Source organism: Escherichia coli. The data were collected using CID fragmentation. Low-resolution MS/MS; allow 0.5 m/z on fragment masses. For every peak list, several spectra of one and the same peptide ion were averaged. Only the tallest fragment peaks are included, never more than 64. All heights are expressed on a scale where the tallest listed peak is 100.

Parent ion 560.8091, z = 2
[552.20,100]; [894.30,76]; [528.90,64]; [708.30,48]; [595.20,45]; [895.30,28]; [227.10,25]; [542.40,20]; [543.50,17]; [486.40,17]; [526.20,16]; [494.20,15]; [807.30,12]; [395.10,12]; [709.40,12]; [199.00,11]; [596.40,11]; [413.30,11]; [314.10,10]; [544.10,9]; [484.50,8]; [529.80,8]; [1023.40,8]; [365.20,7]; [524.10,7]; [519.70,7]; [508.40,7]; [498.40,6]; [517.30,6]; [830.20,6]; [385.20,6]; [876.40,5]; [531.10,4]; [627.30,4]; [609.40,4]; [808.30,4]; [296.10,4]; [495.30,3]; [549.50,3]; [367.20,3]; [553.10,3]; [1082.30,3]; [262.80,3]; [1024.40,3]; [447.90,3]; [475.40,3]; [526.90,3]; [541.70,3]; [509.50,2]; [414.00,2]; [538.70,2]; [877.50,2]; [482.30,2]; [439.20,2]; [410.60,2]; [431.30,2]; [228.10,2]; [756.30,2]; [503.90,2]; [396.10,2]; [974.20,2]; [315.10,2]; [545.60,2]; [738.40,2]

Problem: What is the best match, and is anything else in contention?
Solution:
- LIDALPDHAR, 99%

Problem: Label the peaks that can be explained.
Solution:
595.20	y5
708.30	y6
894.30	y8
227.10	b2
413.30	b4
526.20	b5
738.40	b7
365.20	y3-H2O
876.40	y8-H2O
395.10	b4-H2O
199.00	a2
314.10	a3
385.20	a4
552.20	prec-H2O++
709.40	y6 isotope
877.50	y8-H2O isotope
895.30	y8 isotope

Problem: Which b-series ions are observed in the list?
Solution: b2, b4, b5 and b7.

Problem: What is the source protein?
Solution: RecBCD enzyme subunit RecD (recD, P04993), residues 282 to 291.

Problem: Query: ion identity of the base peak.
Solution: Identity of m/z 552.20: prec-H2O++ - the whole peptide after loss of water.

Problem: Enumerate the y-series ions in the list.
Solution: y5, y6 and y8.